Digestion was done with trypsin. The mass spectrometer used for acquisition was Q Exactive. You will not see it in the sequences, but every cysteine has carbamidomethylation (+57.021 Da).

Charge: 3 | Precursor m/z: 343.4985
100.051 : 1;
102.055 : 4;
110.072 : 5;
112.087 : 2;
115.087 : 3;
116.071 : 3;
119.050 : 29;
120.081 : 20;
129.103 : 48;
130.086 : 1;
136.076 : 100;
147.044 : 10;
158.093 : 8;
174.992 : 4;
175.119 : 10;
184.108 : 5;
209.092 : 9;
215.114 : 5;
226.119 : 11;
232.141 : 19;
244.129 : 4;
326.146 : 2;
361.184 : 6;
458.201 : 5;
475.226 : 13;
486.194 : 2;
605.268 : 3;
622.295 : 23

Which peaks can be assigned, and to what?
imm E	102.055
imm R-NH3	112.087
imm F	120.081
imm Y	136.076
y1-NH3	158.093
y1	175.119
y2-NH3	215.114
y2	232.141
internal DK	244.129
b5-NH3++	326.146
y3	361.184
y4-NH3	458.201
y4	475.226
y5-NH3	605.268
y5	622.295

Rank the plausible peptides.
YDKFNEGR (secure)

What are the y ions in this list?
y1, y2, y3, y4 and y5.

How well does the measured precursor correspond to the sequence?
The deviation from the calculated m/z of 343.4980 is +1.3 ppm.